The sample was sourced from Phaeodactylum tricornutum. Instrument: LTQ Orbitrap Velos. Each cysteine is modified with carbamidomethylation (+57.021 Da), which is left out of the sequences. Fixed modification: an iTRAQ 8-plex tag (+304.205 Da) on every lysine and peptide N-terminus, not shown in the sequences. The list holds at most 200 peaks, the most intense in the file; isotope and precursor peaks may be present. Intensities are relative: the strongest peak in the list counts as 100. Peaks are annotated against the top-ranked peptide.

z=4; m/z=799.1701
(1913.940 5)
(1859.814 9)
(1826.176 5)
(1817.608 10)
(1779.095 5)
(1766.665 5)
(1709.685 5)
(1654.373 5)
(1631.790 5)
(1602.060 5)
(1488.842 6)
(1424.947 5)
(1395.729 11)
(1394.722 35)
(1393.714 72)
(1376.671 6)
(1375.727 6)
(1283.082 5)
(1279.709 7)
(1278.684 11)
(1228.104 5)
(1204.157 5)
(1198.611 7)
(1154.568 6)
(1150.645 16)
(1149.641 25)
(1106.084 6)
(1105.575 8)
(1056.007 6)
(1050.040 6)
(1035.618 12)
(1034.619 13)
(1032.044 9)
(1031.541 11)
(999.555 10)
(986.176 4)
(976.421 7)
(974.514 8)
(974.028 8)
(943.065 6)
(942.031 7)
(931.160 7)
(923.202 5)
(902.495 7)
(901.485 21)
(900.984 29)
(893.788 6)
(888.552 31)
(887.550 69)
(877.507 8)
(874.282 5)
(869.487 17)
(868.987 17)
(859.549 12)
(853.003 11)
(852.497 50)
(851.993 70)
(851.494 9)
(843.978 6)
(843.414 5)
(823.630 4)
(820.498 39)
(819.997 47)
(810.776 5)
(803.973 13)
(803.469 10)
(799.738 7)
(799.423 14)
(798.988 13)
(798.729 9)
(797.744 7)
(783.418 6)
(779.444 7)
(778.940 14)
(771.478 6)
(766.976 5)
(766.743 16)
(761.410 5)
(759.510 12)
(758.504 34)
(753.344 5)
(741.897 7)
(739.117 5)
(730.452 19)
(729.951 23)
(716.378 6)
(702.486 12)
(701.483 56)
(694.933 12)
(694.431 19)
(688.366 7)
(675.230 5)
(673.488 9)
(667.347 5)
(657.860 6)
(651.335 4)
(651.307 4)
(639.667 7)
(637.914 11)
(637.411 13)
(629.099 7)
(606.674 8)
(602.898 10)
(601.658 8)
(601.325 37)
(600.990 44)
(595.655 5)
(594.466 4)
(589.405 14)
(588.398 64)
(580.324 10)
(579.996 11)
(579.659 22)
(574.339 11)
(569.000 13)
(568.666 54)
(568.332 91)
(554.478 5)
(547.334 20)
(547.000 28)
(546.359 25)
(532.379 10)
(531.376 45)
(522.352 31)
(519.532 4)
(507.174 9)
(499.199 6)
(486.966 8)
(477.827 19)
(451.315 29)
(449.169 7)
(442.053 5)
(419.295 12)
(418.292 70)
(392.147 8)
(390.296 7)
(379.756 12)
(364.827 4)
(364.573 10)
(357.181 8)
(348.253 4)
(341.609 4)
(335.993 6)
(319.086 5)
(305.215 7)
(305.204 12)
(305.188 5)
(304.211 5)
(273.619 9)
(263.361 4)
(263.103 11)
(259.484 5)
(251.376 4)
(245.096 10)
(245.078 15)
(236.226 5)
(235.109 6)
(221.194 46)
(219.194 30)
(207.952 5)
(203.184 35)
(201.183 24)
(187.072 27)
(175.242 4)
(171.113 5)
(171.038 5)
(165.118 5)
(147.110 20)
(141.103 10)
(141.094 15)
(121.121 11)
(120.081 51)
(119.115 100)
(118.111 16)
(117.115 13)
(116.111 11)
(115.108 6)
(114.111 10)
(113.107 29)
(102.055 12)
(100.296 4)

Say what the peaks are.
  102.055 immonium E
  113.107 reporter ion
  114.111 reporter ion
  115.108 reporter ion
  116.111 reporter ion
  117.115 reporter ion
  118.111 reporter ion
  119.115 reporter ion
  121.121 reporter ion
  171.113 internal LG
  187.072 internal GE
  235.109 internal FD-CO
  245.078 internal DE
  245.096 internal PM[Oxidation]
  263.103 internal FD
  305.215 tag ion
  357.181 internal GLGE
  364.573 y4^3+
  390.296 a1
  392.147 internal EFD
  418.292 b1
  419.295 b1 isotope
  449.169 internal GEFD
  451.315 y1
  477.827 y3^2+
  507.174 internal FDED
  522.352 y2
  531.376 b2
  532.379 b2 isotope
  546.359 y4^2+
  588.398 b3
  589.405 b3 isotope
  600.990 y10^3+
  601.325 y10^3+ isotope
  601.658 y10^3+ 2nd isotope
  602.898 y5^2+
  637.411 y6-H3PO4^2+
  637.914 y6-H3PO4^2+ isotope
  673.488 a4
  694.431 y7-H3PO4^2+
  694.933 y7-H3PO4^2+ isotope
  701.483 b4
  702.486 b4 isotope
  729.951 y8-H3PO4^2+
  730.452 y8-H3PO4^2+ isotope
  758.504 b5
  759.510 b5 isotope
  778.940 y8^2+
  779.444 y8^2+ isotope
  803.469 y9-H3PO4^2+
  803.973 y9-H3PO4^2+ isotope
  851.993 y10-H3PO4^2+
  852.497 y10-H3PO4^2+ isotope
  853.003 y10-H3PO4^2+ 2nd isotope
  859.549 a6
  868.987 y10-CH4SO^2+
  869.487 y10-CH4SO^2+ isotope
  887.550 b6
  888.552 b6 isotope
  900.984 y10^2+
  901.485 y10^2+ isotope
  974.028 y12-H3PO4^2+
  974.514 y12-H3PO4^2+ isotope
  1031.541 y13-H3PO4^2+
  1032.044 y13-H3PO4^2+ isotope
  1034.619 b7
  1035.618 b7 isotope
  1149.641 b8
  1150.645 b8 isotope
  1278.684 b9
  1393.714 b10
  1394.722 b10 isotope
  1395.729 b10 2nd isotope

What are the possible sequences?
1. LLGLGEFDEDPM[Oxidation]ANS[Phospho]LHKAK [99%]

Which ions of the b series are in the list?
b1, b2, b3, b4, b5, b6, b7, b8, b9 and b10.

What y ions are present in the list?
y1, y2, y3, y4, y5, y8 and y10.